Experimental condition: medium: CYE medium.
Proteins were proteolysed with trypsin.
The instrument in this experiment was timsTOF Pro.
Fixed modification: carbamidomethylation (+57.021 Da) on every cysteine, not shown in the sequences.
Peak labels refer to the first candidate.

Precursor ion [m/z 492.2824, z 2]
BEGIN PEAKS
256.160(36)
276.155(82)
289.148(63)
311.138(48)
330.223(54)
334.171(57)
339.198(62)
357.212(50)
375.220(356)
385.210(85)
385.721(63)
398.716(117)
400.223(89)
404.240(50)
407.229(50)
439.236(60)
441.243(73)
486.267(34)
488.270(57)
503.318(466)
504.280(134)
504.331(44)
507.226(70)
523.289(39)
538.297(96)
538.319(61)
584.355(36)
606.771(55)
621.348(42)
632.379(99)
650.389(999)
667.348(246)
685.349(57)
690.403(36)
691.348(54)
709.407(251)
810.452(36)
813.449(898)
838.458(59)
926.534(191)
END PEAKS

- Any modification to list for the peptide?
  No, none to report.

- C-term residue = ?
  K, that is, lysine.

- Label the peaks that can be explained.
  y2 at 276.16, internal YF at 311.14, b3 at 334.17, y3-18 at 357.21, y3 at 375.22, y6-17^2 at 398.72, y6^2 at 407.23, internal YFK at 439.24, y4 at 503.32, internal FKVE at 504.28, internal YFKV at 538.30, y5-18 at 632.38, y5 at 650.39, b6-18 at 690.40, y6 at 813.45, y7 at 926.53

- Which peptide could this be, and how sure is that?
  GLYFKVEK (0.99)

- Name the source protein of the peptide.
  Hypothetical lipoprotein (Fjoh_0823, A5FLQ8), residues 255 to 262.

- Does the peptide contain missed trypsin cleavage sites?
  1 altogether: after K5.

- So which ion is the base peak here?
  m/z 650.389: y5, the last 5 residues (FKVEK), charge 1+.